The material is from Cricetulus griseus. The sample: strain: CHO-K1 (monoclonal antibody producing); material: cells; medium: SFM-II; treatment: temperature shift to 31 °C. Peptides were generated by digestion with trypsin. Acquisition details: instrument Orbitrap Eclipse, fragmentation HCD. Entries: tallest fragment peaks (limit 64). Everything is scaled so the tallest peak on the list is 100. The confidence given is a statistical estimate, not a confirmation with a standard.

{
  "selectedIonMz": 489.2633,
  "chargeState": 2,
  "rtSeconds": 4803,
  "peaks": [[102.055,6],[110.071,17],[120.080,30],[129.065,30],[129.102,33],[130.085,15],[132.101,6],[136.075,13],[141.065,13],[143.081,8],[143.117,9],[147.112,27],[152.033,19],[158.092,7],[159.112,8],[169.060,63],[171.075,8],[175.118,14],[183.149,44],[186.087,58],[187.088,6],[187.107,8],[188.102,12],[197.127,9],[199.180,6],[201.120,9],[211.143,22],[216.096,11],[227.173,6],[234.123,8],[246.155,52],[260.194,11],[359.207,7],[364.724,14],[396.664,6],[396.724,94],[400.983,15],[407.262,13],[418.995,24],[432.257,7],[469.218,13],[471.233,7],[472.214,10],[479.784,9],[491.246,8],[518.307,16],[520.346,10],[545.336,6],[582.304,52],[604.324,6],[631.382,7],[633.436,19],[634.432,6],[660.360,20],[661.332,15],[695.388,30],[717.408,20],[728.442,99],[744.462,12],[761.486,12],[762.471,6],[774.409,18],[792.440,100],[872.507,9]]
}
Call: GQPLLM[+15.9949]FR
Probability: 99%
Next best: n/a
Modifications: oxidation on M6
Calculated mass: 976.5164 Da
Share of listed intensity explained: 46%
Cleavages seen: 5 of 7
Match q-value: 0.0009
Organism: Cricetulus griseus
Neutral mass: 976.512 Da
Annotation: imm(F) (120.080); a2+ (158.092); b2-NH3+ (169.060); y1+ (175.118); b2+ (186.087); y6-CH4SO++ (364.724); y6++ (396.724); y3+ (469.218); y4-CH4SO+ (518.307); y4+ (582.304); y5+ (695.388); y6-CH4SO+ (728.442); y6+ (792.440)